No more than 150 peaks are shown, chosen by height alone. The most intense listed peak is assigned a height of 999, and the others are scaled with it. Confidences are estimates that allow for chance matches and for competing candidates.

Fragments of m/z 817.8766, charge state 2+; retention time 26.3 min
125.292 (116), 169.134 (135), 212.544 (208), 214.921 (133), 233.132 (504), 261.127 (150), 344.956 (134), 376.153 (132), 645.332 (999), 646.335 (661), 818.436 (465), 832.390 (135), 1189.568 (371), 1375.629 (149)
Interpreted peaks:
a2 233.132
b2 261.127
b3 376.153
y6 645.332
y6 isotope 646.335
Likeliest peptide: M(+15.99)IDAGATQADPGSTQR
Posterior probability: 60%

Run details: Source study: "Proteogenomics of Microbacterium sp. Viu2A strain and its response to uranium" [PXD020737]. Origin (species): Microbacterium sp. The proteins had been digested by trypsin. The instrument in this experiment was Q Exactive HF.